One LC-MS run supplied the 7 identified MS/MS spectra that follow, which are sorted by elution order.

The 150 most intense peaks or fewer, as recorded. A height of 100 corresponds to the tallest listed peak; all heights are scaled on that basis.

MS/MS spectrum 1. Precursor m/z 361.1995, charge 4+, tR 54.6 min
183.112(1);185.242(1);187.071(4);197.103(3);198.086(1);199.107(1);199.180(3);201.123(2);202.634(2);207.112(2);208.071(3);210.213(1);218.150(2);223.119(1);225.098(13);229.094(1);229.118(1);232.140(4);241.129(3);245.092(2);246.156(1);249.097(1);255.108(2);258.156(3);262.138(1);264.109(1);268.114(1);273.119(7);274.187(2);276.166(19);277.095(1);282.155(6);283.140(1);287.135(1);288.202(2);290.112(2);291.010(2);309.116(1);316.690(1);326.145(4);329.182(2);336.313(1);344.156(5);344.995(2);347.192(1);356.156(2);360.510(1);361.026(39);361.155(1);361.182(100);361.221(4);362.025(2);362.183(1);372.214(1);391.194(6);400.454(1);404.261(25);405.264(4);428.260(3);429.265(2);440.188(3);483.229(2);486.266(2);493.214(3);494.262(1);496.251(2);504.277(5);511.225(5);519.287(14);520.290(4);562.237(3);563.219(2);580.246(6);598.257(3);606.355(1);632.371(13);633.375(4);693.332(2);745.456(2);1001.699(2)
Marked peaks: 404.261 = y3, 519.287 = y4, 632.371 = y5, 273.119 = internal-NAS, 405.264 = y3 iso1, 326.145 = internal-SHT, 633.375 = y5 iso1, 520.290 = y4 iso1, 440.188 = internal-SHTN, 255.108 = internal-NAS-18, 202.634 = y3(2+), 486.266 = internal-LDTR, 745.456 = y6, 316.690 = y5(2+), 287.135 = internal-TNA
Peptide call: VSHTNASILDTRK (very likely, 90%)

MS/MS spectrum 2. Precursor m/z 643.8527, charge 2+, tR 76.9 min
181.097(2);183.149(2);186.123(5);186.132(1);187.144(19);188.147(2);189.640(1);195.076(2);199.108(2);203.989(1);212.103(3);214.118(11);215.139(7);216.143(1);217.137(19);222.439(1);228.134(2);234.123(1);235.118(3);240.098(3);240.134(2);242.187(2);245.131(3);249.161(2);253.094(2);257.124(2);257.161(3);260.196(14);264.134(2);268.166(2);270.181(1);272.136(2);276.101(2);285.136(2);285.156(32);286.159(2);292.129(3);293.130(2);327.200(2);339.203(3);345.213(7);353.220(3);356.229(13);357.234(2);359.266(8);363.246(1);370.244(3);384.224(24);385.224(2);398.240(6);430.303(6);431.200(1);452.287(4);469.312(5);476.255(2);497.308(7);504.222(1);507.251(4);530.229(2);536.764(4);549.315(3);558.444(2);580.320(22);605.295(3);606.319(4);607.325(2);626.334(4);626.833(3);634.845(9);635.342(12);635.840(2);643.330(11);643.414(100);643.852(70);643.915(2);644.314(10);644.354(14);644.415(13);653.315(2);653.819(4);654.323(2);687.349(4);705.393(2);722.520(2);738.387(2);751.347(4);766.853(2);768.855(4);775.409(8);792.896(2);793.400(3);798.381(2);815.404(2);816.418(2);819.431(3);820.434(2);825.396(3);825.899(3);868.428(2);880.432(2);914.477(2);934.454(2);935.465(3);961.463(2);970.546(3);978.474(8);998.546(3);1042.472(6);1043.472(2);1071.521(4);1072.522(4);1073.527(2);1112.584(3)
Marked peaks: 643.852 = precursor(2+), 644.354 = precursor(2+) iso1, 635.342 = precursor-17(2+), 634.845 = precursor-18(2+), 775.409 = y6, 549.315 = y4, 240.098 = b2-17, 998.546 = b8, 970.546 = a8, 1112.584 = b9, 738.387 = b6, 635.840 = precursor-17(2+) iso1, 257.124 = b2, 914.477 = y7-17, 868.428 = b7-17, 272.136 = y2-17
Peptide call: QQVRPEFLNR (very likely, 90%)
Probably co-isolated: TLLM[Oxidation]M[Oxidation]PHHDNVVSTSGR, charge 3, m/z 642.98; its peaks: 215.139 = b2, 507.251 = y5, 606.319 = y6, 705.393 = y7, 819.431 = y8, 934.454 = y9, 1071.521 = y10

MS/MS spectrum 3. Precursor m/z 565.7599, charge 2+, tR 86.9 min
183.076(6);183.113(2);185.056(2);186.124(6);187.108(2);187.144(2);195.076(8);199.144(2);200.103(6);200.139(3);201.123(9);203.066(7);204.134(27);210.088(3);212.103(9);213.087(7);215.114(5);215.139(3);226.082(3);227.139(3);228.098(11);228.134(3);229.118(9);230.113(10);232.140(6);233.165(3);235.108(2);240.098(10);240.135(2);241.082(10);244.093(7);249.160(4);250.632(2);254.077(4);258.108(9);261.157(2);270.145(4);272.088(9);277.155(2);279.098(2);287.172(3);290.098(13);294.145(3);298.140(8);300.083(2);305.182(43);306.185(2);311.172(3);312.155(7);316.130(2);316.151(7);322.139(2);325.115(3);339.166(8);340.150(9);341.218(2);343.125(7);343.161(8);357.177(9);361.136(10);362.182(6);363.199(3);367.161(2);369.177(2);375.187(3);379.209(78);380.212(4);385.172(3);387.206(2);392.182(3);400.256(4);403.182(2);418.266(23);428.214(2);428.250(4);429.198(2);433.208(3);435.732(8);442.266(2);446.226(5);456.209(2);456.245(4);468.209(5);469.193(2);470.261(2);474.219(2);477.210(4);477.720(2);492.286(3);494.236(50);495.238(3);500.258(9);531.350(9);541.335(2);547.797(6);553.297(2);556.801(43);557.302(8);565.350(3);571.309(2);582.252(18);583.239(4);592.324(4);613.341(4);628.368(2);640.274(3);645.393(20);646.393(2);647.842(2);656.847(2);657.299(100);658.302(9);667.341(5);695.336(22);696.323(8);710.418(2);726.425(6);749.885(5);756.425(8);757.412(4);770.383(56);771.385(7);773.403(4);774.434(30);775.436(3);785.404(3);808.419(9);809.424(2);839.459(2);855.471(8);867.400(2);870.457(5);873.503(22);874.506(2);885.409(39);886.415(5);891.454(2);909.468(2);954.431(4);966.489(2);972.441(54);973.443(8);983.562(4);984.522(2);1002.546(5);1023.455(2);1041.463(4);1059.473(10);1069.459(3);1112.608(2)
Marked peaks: 657.299 = y5, 379.209 = y3, 770.383 = y6, 972.441 = y8, 494.236 = y4, 885.409 = y7, 290.098 = internal-SSD, 228.098 = b3-18, 361.136 = b4, 1059.473 = y9, 229.118 = internal-DL, 201.123 = internal-DL-28, 658.302 = y5 iso1, 272.088 = internal-SSD-18, 298.140 = internal-SDL-18, 973.443 = y8 iso1, 343.125 = b4-18, 203.066 = internal-SD, 316.151 = internal-SDL, 771.385 = y6 iso1, 232.140 = y2, 362.182 = y3-17, 446.226 = a5, 886.415 = y7 iso1, 215.114 = y2-17, 954.431 = y8-18, 477.210 = y4-17, 380.212 = y3 iso1, 1041.463 = y9-18, 249.160 = internal-LY-28, 495.238 = y4 iso1, 640.274 = y5-17, 392.182 = internal-DLY, 279.098 = internal-YD, 277.155 = internal-LY, 403.182 = internal-SSDL, 474.219 = b5, 477.720 = y8-18(2+), 456.209 = b5-18, 867.400 = y7-18, 185.056 = internal-SD-18
Peptide call: ASSDLYDFGR (near certain, 99%)

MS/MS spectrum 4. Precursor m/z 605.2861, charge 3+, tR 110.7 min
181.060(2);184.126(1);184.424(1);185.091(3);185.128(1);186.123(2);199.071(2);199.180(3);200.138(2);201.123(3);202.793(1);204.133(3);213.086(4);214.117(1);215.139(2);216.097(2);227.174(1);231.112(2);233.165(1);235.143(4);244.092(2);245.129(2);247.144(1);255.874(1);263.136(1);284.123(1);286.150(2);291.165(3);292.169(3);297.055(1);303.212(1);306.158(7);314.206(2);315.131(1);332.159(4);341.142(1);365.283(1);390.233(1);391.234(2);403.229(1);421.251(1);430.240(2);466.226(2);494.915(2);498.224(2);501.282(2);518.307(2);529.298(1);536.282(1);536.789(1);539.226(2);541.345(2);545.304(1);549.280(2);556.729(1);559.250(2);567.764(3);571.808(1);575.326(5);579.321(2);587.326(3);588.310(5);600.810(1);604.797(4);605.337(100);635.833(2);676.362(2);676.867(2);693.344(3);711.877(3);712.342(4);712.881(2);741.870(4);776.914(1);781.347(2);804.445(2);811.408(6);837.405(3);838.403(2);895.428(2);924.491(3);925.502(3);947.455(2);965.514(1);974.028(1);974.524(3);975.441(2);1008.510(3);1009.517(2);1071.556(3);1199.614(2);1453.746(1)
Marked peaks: 306.158 = y2, 811.408 = y6, 712.342 = y5, 741.870 = y13(2+), 924.491 = y7, 1071.556 = y8, 925.502 = y7 iso1, 693.344 = y12(2+), 199.071 = b2-18, 635.833 = y11(2+), 549.280 = y4, 494.915 = y13(3+), 1199.614 = y10, 559.250 = internal-PDAGAF, 391.234 = internal-VYK, 244.092 = internal-DAG, 536.789 = y8(2+) iso1, 284.123 = internal-PDA, 315.131 = internal-DAGA, 536.282 = y8(2+), 341.142 = internal-PDAG, 571.808 = y9(2+)
Peptide call: ESDPDAGAFIVYKDMR (near certain, 99%)

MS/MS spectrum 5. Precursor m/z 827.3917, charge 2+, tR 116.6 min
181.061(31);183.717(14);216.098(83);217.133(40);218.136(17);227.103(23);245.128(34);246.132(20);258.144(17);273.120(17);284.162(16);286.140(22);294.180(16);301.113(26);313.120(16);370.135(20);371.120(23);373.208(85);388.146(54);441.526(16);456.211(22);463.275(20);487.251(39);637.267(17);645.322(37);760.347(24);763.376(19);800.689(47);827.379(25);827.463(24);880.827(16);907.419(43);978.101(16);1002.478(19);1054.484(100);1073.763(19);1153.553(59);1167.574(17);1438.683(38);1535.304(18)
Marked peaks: 1054.484 = y9, 373.208 = y3, 216.098 = b2, 1153.553 = y10, 388.146 = b4, 907.419 = y8, 487.251 = y4, 1438.683 = y13, 645.322 = y6, 301.113 = internal-QGD, 760.347 = y7, 371.120 = b4-17, 227.103 = internal-PE, 286.140 = internal-GDI, 370.135 = b4-18, 273.120 = b3, 258.144 = y2-18
Peptide call: SQGDIVFFDASNPEK (near certain, 99%)

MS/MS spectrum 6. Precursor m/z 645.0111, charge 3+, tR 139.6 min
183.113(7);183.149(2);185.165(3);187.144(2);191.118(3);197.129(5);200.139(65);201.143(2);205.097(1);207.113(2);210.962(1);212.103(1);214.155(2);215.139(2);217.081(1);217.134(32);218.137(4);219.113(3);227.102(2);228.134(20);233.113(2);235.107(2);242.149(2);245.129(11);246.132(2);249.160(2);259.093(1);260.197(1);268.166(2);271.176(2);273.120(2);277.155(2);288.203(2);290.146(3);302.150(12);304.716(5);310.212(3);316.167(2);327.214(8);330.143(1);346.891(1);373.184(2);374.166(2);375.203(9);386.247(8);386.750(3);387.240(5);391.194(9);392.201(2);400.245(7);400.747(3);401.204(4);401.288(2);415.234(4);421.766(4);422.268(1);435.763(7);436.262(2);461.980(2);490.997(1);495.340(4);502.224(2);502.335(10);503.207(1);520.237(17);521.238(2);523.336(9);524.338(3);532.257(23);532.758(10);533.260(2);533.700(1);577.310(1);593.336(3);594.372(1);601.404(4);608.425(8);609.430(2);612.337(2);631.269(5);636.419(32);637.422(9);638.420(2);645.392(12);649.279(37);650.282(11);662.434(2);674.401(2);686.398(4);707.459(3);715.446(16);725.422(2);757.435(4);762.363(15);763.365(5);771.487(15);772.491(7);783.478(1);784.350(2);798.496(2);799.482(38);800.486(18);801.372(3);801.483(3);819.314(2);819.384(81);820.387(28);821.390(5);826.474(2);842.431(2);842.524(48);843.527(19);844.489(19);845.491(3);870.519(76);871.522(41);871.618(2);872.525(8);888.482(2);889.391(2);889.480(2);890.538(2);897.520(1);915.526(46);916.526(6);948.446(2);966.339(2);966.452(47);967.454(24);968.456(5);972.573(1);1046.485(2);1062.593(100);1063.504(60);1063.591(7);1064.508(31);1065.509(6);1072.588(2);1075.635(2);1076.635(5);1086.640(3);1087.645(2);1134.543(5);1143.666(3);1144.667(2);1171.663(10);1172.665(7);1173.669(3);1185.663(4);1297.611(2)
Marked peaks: 819.384 = y7, 870.519 = b8, 1063.504 = y9, 842.524 = a8, 966.452 = y8, 871.522 = b8 iso1, 799.482 = b7, 649.279 = y5, 636.419 = b6, 217.134 = internal-PF-28, 1064.508 = y9 iso1, 820.387 = y7 iso1, 967.454 = y8 iso1, 532.257 = y9(2+), 843.527 = a8 iso1, 800.486 = b7 iso1, 520.237 = y4, 771.487 = a7, 762.363 = y6, 302.150 = internal-PFG, 650.282 = y5 iso1, 245.129 = internal-PF, 1171.663 = b11, 532.758 = y9(2+) iso1, 637.422 = b6 iso1, 523.336 = b5, 391.194 = y3, 872.525 = b8 iso2, 327.214 = b3, 608.425 = a6, 1172.665 = b11 iso1, 400.245 = b7(2+), 435.763 = b8(2+), 772.491 = a7 iso1, 1065.509 = y9 iso2, 763.365 = y6 iso1, 631.269 = y5-18, 968.456 = y8 iso2, 1134.543 = y10, 197.129 = internal-PV, 821.390 = y7 iso2, 495.340 = a5, 218.137 = internal-PF-28 iso1, 415.234 = internal-PFGI, 1143.666 = a11, 1173.669 = b11 iso2, 801.483 = b7 iso2, 290.146 = y2, 400.747 = b7(2+) iso1, 310.212 = internal-PVL, 801.372 = y7-18, 524.338 = b5 iso1, 502.224 = y4-18, 273.120 = y2-17, 1144.667 = a11 iso1, 249.160 = internal-LY-28, 533.260 = y9(2+) iso2, 207.113 = internal-YA-28, 235.107 = internal-YA, 1046.485 = y9-17, 521.238 = y4 iso1, 948.446 = y8-18, 277.155 = internal-LY, 1297.611 = y11, 316.167 = internal-APF, 246.132 = internal-PF iso1, 392.201 = y3 iso1, 373.184 = y3-18, 609.430 = a6 iso1, 638.420 = b6 iso2, 436.262 = b8(2+) iso1, 374.166 = y3-17, 503.207 = y4-17, 217.081 = internal-TD, 205.097 = internal-FG, 259.093 = internal-EE
Peptide call: LGRPVLYAPFGIEETDR (near certain, 99%)
Probably co-isolated: NIFAENVTLLR, charge 2, m/z 645.36; its peaks: 228.134 = b2, 288.203 = y2, 375.203 = b3, 401.288 = y3, 502.335 = y4, 601.404 = y5, 715.446 = y6, 844.489 = y7, 915.526 = y8, 1062.593 = y9

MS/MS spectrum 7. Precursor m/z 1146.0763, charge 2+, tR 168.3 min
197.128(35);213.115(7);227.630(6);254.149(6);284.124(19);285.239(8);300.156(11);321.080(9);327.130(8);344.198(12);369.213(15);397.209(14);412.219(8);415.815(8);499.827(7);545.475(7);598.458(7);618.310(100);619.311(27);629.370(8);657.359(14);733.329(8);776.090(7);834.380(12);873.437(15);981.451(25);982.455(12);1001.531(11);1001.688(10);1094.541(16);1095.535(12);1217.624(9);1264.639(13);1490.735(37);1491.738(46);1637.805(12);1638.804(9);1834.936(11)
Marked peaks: 618.310 = y6, 1491.738 = y14 iso1, 1490.735 = y14, 197.128 = internal-PV, 619.311 = y6 iso1, 981.451 = y9, 284.124 = internal-GEP, 1094.541 = y10, 657.359 = internal-PEGILF, 397.209 = internal-LGEP, 1264.639 = y12, 834.380 = y8, 344.198 = internal-PVF, 1095.535 = y10 iso1, 982.455 = y9 iso1, 1637.805 = y15, 300.156 = internal-LGE, 1638.804 = y15 iso1, 733.329 = y7, 254.149 = b3-18
Peptide call: ASLGEPVFPEGILFTDPSTGEK (very likely, 90%)

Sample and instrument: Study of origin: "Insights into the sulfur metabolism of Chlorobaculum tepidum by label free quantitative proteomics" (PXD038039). Organism of origin: Chlorobaculum tepidum TLS. The sample: material: whole cell lysate; time: 40 hours post incubation. The proteins underwent trypsin digestion. Tandem mass spectra were obtained by HCD.